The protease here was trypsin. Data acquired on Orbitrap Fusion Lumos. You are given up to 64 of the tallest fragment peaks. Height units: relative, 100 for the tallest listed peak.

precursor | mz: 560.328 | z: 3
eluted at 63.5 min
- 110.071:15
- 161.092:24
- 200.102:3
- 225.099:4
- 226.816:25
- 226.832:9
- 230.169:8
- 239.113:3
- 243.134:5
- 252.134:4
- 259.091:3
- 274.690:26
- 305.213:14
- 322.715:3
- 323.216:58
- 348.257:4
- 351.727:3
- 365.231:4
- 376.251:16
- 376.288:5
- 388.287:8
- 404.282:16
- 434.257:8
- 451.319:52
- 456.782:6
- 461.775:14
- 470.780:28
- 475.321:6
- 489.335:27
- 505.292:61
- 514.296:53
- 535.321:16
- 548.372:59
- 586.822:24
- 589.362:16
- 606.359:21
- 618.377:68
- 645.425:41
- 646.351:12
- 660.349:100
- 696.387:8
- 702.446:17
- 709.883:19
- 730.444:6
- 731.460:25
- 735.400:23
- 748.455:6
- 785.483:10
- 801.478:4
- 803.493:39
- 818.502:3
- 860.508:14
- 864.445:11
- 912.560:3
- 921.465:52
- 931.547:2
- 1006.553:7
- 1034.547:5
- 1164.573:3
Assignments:
* 451.32 = y1 +K(tmtpro)
* 548.37 = y2 +P
* 274.69 = y2²⁺
* 645.43 = y3 +P
* 323.22 = y3²⁺
* 404.28 = b1 +(tmtpro)-V
* 535.32 = b2 +M
* 606.36 = b3 +A
* 735.40 = b4 +E
* 864.45 = b5 +E
* 921.47 = b6 +G
* 1034.55 = b7 +L
* 376.29 = a1
* 1006.55 = a7
* 305.21 = whole tag
Ranking:
1) (tmtpro)-VMAEEGLPPK(tmtpro) (0.99)
Mods: a TMTpro tag on the N-terminus and a TMTpro tag on K10 | Molecular formula: C63[13C]14H129N13[15N]4O21S | Calculated mass: 1677.9621 Da | Explained intensity: 36% | Bond coverage: 9 of 9 | Precursor neutral mass: 1677.962 Da | Order not fixed by the main ion series: none